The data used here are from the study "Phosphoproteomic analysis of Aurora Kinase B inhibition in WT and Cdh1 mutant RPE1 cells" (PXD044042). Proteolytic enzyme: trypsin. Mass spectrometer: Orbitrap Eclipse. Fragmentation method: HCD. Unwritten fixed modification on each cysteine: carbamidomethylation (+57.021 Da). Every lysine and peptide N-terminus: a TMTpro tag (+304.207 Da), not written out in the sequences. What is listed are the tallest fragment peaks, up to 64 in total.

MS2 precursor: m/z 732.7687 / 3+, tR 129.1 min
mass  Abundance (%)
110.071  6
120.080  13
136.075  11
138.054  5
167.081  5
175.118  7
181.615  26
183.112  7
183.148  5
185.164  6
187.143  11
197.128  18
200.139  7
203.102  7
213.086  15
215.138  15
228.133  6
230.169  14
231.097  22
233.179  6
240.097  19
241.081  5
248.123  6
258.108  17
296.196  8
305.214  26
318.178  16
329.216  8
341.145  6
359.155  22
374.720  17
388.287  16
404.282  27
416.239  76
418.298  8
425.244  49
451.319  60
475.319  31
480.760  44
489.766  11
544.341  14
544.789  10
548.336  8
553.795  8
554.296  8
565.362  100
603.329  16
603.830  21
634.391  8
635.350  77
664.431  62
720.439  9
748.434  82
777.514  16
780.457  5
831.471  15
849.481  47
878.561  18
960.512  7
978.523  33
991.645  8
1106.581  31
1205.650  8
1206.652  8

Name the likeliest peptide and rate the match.
VACITEQVLTLVNK
Assignment confidence: 0.99

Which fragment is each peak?
| m/z | ion |
|---|---|
| 565.362 | y_2 |
| 748.434 | b_4 |
| 635.350 | b_3 |
| 664.431 | y_3 |
| 451.319 | y_1 |
| 849.481 | b_5 |
| 978.523 | b_6 |
| 1106.581 | b_7 |
| 475.319 | b_2 |
| 404.282 | b_1 |
| 305.214 | intact tag |
| 231.097 | int. TE |
| 359.155 | int. TEQ |
| 240.097 | int. EQ-H2O |
| 197.128 | int. IT-H2O |
| 878.561 | y_5 |
| 258.108 | int. EQ |
| 777.514 | y_4 |
| 215.138 | int. IT |
| 213.086 | int. TE-H2O |
| 831.471 | b_5-H2O |
| 187.143 | int. IT-CO |
| 720.439 | a_4 |
| 548.336 | y_2-NH3 |
| 1206.652 | b_8+i |
| 991.645 | y_6 |
| 1205.650 | b_8 |
| 200.139 | int. QV-CO |
| 960.512 | b_6-H2O |
| 203.102 | int. TE-CO |
| 228.133 | int. QV |
| 341.145 | int. TEQ-H2O |